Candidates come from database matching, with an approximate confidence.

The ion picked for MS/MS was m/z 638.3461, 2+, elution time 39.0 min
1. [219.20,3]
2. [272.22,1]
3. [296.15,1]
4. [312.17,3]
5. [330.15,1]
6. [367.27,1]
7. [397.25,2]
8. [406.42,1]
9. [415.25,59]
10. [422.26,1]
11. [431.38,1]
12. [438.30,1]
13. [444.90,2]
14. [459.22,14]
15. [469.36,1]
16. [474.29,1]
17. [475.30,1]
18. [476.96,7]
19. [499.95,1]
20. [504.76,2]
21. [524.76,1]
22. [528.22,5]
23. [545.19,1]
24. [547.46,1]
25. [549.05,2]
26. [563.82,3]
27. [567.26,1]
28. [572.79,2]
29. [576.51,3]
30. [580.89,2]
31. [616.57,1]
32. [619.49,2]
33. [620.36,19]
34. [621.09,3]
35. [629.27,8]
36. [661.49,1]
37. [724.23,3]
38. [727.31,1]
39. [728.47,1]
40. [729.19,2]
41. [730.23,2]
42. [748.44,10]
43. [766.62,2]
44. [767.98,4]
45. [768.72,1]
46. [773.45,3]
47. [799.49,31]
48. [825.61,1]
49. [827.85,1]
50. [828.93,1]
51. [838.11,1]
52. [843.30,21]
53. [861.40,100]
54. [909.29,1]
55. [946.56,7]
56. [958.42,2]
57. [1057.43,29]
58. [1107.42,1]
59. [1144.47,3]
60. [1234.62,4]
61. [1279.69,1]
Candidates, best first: {"DLTFPSSIPVSL": 0.99}
Mods: none
Molecular formula: C59H94N12O19
Calculated mass: 1274.6758 Da
Precursor mass error: +1.4 ppm
Precursor neutral mass: 1274.678 Da
Order not fixed by the main ion series: D1-T3, P5-S7, P9-V10
Ions assigned: y2 (219.20), y4 (415.25), y5 (528.22), y8 (799.49), y9 (946.56), b7 (748.44), b8 (861.40), b10 (1057.43), b11 (1144.47), b3-18 (312.17), b4-18 (459.22), b7-18 (730.23), b8-18 (843.30), precursor-18^2 (629.27)

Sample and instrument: Sample from Arabidopsis thaliana. Sample conditions: material: recombinant phototropin2 protein. The protease here was trypsin. Instrument: LTQ Orbitrap (fragmentation by CID). Fragment m/z values are accurate only to about 0.5.